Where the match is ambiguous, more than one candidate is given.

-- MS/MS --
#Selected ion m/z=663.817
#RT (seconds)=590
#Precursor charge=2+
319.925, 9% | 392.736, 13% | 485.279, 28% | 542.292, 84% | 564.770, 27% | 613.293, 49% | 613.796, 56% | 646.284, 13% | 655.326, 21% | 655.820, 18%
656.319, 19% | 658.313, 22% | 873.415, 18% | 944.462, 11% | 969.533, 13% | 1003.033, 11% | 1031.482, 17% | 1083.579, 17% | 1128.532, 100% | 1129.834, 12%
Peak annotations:
y6	658.313
y8 +TN	873.415
y10 +SA	1031.482
y11 +P	1128.532
y11^2	564.770
y12^2 +P	613.293
y12^2 M+1	613.796
Plausible peptides:
- TPPSATNPDAEAR	high
Modified residues: none | Calculated monoisotopic mass: 1325.6212 Da | Backbone bonds with an ion: 5 of 12 | Measured neutral mass: 1325.619 Da | Residues whose order the peaks leave open: S4-A5, T6-N7, P8-R13

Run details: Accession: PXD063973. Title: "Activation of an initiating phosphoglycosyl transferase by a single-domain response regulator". The analysed material came from Myxococcus xanthus DK 1622. Experimental condition: strain: DK1622 background; material: cells. Enzyme: trypsin. MS2 spectra: HCD, acquired on Orbitrap Exploris 480.